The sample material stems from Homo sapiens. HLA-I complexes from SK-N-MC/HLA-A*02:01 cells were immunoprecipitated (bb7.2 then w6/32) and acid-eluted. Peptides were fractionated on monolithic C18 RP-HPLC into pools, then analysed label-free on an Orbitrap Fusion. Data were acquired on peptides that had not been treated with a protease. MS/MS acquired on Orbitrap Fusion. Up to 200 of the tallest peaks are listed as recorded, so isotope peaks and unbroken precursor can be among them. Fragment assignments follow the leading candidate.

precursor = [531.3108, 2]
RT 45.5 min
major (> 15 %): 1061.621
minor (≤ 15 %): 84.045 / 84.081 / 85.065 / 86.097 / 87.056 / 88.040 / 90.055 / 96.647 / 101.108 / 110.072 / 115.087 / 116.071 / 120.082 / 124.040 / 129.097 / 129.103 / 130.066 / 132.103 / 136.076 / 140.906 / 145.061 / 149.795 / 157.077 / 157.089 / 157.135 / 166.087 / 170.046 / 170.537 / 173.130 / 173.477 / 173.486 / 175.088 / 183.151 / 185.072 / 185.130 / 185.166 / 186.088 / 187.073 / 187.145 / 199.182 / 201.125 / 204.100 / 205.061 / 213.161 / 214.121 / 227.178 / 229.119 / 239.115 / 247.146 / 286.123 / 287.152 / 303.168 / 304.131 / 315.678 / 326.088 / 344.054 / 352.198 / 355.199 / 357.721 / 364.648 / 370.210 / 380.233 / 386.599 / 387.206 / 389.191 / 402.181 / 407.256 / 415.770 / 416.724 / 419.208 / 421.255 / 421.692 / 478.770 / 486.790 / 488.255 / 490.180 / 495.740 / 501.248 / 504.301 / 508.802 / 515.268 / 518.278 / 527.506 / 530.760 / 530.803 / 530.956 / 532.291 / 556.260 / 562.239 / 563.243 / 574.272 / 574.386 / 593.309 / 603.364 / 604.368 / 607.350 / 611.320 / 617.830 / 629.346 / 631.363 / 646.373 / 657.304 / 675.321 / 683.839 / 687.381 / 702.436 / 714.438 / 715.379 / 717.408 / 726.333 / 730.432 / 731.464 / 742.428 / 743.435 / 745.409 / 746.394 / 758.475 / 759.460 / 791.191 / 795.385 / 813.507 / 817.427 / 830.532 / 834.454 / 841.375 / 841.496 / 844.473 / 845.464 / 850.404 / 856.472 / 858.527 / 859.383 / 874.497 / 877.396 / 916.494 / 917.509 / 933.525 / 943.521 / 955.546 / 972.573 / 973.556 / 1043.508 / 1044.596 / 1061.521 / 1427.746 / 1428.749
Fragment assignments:
- y1 +A, 90.055
- y2 +N, 204.100
- y3 +V, 303.168
- y6 +RDI, 687.381
- y7 +F, 834.454
- y8 +V, 933.525
- b5, 646.373
- b6 +I, 759.460
- b6²⁺, 380.233
- b7 +V, 858.527
- b8 +N, 972.573
- b8²⁺, 486.790
- y2-H2O, 186.088
- y2-NH3, 187.073
- y7-NH3, 817.427
- y8-NH3, 916.494
- b5-NH3, 629.346
- b6-NH3, 742.428
- b7-NH3, 841.496
- b7-NH3²⁺, 421.255
- b8-NH3, 955.546
- a1, 101.108
- a6, 731.464
- a7, 830.532
- precursor, 1061.621
- imm K-NH3, 84.081
- imm L/I, 86.097
- imm N, 87.056
- imm D, 88.040
- imm F, 120.082
- b6-NH3+i, 743.435
Assignment: KVFRDIVNA (99%)
Mods: none; Formula: C48H80N14O13; Explained intensity: 67%; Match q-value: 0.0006; Protein: Protein MON2 homolog (MON2, Q7Z3U7); Protein positions: 384-392; Organism: Homo sapiens; Precursor neutral mass: 1060.607 Da